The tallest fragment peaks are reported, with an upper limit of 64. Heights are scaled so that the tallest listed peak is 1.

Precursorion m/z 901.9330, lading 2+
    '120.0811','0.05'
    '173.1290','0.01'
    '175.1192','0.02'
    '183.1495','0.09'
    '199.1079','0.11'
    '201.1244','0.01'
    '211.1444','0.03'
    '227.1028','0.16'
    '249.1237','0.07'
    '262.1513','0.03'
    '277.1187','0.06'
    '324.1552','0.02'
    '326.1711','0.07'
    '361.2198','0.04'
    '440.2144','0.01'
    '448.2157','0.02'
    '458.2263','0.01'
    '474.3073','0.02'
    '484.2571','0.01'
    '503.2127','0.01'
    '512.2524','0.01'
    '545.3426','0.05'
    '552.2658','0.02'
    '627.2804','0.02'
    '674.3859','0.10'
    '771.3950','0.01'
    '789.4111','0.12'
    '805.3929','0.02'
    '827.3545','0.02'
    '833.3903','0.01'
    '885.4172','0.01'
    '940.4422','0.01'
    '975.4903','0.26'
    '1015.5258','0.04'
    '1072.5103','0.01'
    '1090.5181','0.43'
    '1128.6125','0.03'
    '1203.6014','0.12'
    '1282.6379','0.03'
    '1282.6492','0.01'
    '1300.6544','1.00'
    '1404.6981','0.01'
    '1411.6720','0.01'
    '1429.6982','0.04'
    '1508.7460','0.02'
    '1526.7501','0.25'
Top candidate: FEPEPIDWDEAIVSR
Estimated confidence: 0.99
Modified residues: none
Chemical formula: C82H119N19O27
Theoretical neutral mass: 1801.8523 Da
Error: -0.5 ppm
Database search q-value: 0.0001
Measured neutral mass: 1801.851 Da
Fragment annotation: 1300.65 [y11+], 1090.52 [y9+], 975.49 [y8+], 1526.75 [y13+], 227.10 [int EP], 1203.60 [y10+], 789.41 [y7+], 199.11 [int EP-CO], 674.39 [y6+], 183.15 [int PI-CO], 249.12 [a2+], 326.17 [int PID], 277.12 [b2+], 545.34 [y5+], 120.08 [immonium F], 1429.70 [y12+], 361.22 [y3+], 211.14 [int PI], 262.15 [y2+], 1282.64 [y11-H2O+], 627.28 [int PIDWD], 175.12 [y1+], 1508.75 [y13-H2O+], 474.31 [y4+], 324.16 [int PEP], 552.27 [int PEPID], 1072.51 [y9-H2O+], 503.21 [b4+], 771.40 [y7-H2O+], 512.25 [int PIDW]

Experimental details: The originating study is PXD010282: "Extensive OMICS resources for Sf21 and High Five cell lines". Species listed for the study: Spodoptera frugiperda and Trichoplusia ni. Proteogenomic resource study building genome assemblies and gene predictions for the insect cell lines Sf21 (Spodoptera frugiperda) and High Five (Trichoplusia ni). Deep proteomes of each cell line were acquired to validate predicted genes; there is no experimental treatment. Conditions of this sample: strain: High Five; material: cells; extract: tryptic peptides, high pH reversed-phase prefractionated; method: MaxQuant Andromeda peak list, HCD FTMS. The proteins had been digested by trypsin. Fragments with a clear isotope pattern were recalculated as singly charged ions.